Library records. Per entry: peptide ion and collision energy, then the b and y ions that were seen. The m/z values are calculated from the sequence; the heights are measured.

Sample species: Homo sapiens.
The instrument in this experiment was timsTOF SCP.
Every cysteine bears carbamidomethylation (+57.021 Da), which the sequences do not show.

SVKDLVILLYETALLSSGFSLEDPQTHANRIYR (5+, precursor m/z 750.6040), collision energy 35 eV
<pre>
430.230:0.418 <b4+>
434.779:1.000 <b8++>
491.321:0.915 <b9++>
543.314:0.469 <b5+>
579.810:0.791 <y9++>
628.336:0.582 <y10++>
637.374:0.774 <b11++>
642.382:0.813 <b6+>
685.850:0.610 <y11++>
687.898:0.565 <b12++>
750.371:0.503 <y12++>
755.466:0.949 <b7+>
850.429:0.571 <y14++>
868.550:0.627 <b8+>
923.963:0.486 <y15++>
952.474:0.751 <y16++>
981.634:0.378 <b9+>
995.990:0.463 <y17++>
1039.506:0.254 <y18++>
1096.048:0.407 <y19++>
1238.633:0.412 <y22++>
1273.740:0.328 <b11+>
</pre>

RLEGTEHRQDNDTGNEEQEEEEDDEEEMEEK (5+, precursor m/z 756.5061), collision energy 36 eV
<pre>
276.155:0.281 <y2+>
405.198:0.400 <y3+>
536.238:0.506 <y4+>
554.286:0.375 <b9++>
611.800:0.675 <b10++>
665.281:0.737 <y5+>
668.821:0.506 <b11++>
686.347:0.694 <b6+>
726.335:1.000 <b12++>
794.324:0.769 <y6+>
805.369:0.137 <b14++>
862.391:0.562 <b15++>
923.366:0.806 <y7+>
926.912:0.638 <b16++>
991.433:0.881 <b17++>
1055.463:0.394 <b18++>
1153.420:0.256 <y9+>
1184.505:0.513 <b20++>
1411.505:0.369 <y11+>
1540.548:0.369 <y12+>
</pre>

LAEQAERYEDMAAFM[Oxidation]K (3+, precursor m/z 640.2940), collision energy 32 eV
<pre>
294.148:0.579 <y2+>
314.171:0.603 <b3+>
415.183:0.522 <y7++>
441.217:0.522 <y3+>
442.230:0.449 <b4+>
512.254:0.652 <y4+>
513.267:0.364 <b5+>
561.236:0.360 <y9++>
583.291:0.227 <y5+>
639.286:0.397 <y10++>
703.808:0.316 <y11++>
704.314:0.385 <b12++>
714.331:0.158 <y6+>
739.326:0.482 <y12++>
739.833:0.348 <b13++>
798.410:0.441 <b7+>
803.355:0.696 <y13++>
829.358:0.125 <y7+>
867.877:1.000 <y14++>
903.395:0.449 <y15++>
958.401:0.215 <y8+>
1121.464:0.219 <y9+>
1205.543:0.178 <b10+>
</pre>

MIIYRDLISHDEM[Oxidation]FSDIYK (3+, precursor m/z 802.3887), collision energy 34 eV
<pre>
310.176:0.388 <y2+>
423.260:0.367 <y3+>
524.736:0.599 <y8++>
621.837:1.000 <b10++>
625.319:0.667 <y5+>
650.779:0.571 <y10++>
679.350:0.503 <b11++>
743.872:0.946 <b12++>
772.388:0.367 <y6+>
807.379:0.653 <y13++>
890.923:0.673 <b14++>
905.491:0.442 <b7+>
919.423:0.476 <y7+>
1048.495:0.476 <b17++>
1081.017:0.626 <y17++>
</pre>

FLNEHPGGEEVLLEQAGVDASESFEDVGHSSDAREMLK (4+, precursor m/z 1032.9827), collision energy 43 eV
<pre>
504.245:0.516 <b4+>
605.280:0.654 <b11++>
641.304:0.635 <b5+>
661.822:0.792 <b12++>
665.333:0.817 <y12++>
676.381:0.648 <y5+>
718.364:0.780 <b13++>
782.886:0.887 <b14++>
846.915:0.667 <b15++>
882.434:0.604 <b16++>
910.944:0.396 <b17++>
960.479:0.969 <b18++>
1012.455:1.000 <y18++>
1047.974:0.673 <y19++>
1053.510:0.340 <b20++>
1105.487:0.503 <y20++>
1183.532:0.365 <y22++>
1209.553:0.226 <b11+>
1219.050:0.377 <y23++>
1322.638:0.296 <b12+>
1564.764:0.151 <b14+>
</pre>